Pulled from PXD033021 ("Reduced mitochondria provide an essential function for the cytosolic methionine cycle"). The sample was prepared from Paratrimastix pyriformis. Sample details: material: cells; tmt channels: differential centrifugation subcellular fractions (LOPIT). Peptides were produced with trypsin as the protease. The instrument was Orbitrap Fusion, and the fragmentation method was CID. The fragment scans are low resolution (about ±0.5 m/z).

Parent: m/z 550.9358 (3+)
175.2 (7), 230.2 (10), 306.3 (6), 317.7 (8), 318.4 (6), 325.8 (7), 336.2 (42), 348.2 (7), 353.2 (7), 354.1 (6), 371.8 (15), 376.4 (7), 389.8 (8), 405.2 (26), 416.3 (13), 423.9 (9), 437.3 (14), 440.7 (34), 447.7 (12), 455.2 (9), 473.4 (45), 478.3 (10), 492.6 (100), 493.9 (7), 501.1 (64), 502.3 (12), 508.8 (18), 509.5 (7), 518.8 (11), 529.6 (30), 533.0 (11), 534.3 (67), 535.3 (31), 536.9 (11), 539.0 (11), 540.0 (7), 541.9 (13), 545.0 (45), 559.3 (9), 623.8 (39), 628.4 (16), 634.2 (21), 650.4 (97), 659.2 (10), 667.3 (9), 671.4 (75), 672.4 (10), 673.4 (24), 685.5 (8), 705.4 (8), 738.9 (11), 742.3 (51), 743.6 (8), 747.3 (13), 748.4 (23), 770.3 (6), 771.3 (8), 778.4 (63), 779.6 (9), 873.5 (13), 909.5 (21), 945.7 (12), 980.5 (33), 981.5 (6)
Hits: {"[+229.1629]-TFGDQMAHEVMR": "confident, 99%"}
Precursor mass error: -0.1 ppm
Intensity explained: 56%
Bond coverage: 9 of 11
Matched peaks:
175.2 7 y1
230.2 10 ?
306.3 6 y2
317.7 8 ?
318.4 6 ?
325.8 7 ?
336.2 42 y5 2+
348.2 7 ?
353.2 7 ?
354.1 6 ?
371.8 15 y6 2+
376.4 7 ?
389.8 8 b5 2+
405.2 26 y3
416.3 13 ?
423.9 9 ?
437.3 14 y7 2+
440.7 34 ?
447.7 12 ?
455.2 9 b6 2+
473.4 45 ?
478.3 10 b2
492.6 100 ?
493.9 7 ?
501.1 64 y8 2+
502.3 12 ?
508.8 18 ?
509.5 7 ?
518.8 11 ?
529.6 30 ?
533.0 11 ?
534.3 67 y4
535.3 31 ?
536.9 11 ?
539.0 11 ?
540.0 7 ?
541.9 13 ?
545.0 45 p-H2O 3+
559.3 9 ?
623.8 39 b9 2+
628.4 16 ?
634.2 21 ?
650.4 97 b4
659.2 10 ?
667.3 9 ?
671.4 75 y5
672.4 10 y5 isotope
673.4 24 b10 2+
685.5 8 ?
705.4 8 ?
738.9 11 b11 2+
742.3 51 y6
743.6 8 ?
747.3 13 ?
748.4 23 ?
770.3 6 ?
771.3 8 ?
778.4 63 b5
779.6 9 ?
873.5 13 y7
909.5 21 b6
945.7 12 ?
980.5 33 b7
981.5 6 b7 isotope